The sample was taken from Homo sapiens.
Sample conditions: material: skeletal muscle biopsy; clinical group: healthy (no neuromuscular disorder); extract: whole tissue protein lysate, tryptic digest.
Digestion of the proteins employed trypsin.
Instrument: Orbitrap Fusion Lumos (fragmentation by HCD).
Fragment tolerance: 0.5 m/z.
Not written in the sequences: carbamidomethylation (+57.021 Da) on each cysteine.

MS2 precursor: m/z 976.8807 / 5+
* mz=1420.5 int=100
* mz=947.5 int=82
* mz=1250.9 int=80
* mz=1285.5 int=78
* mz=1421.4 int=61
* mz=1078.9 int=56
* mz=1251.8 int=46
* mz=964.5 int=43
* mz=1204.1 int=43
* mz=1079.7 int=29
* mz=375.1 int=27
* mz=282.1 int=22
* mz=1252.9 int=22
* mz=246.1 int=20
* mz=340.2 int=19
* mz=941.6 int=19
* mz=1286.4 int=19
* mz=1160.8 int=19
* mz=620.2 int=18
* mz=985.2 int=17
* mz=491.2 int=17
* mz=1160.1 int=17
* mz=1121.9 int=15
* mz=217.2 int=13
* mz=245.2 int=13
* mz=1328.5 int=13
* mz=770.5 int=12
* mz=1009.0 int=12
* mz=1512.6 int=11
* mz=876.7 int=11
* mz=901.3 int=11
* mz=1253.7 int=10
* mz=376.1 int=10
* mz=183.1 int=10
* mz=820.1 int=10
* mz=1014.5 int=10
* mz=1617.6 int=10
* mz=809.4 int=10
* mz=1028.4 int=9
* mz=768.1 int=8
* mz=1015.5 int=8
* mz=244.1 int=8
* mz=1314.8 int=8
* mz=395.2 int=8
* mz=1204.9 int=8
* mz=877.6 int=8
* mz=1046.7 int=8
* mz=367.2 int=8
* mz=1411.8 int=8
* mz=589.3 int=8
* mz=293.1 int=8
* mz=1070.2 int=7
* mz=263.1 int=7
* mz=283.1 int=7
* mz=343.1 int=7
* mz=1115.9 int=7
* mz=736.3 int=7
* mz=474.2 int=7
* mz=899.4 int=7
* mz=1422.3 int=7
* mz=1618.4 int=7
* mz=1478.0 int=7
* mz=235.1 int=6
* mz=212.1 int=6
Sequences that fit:
* MNEVDFYEPFMDEPIAIPNKPYTEEELVEFVKEHQRPTLR: 99%
Calculated monoisotopic mass: 4879.3513 Da; Precursor mass error: +3.2 ppm; Matched intensity: 42%; Backbone bonds with an ion: 18 of 39; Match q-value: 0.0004; Protein match: Calsequestrin-2 (CASQ2, O14958); Organism: Homo sapiens; Order not fixed by the main ion series: M1-N2, P9-M11, P14-I15, P18-N19, P21-E26, V28-H34, Q35-R40
Fragment ions: [(770.5, "y6"), (820.1, "y13^2"), (876.7, "y14^2"), (1250.9, "y20^2"), (1314.8, "y21^2"), (1420.5, "y23^2"), (947.5, "y23^3"), (985.2, "y24^3"), (1512.6, "y25^2"), (1617.6, "y27^2"), (1078.9, "y27^3"), (1121.9, "y28^3"), (1160.1, "y29^3"), (246.1, "b2"), (375.1, "b3"), (474.2, "b4"), (589.3, "b5"), (736.3, "b6"), (899.4, "b7"), (1028.4, "b8")]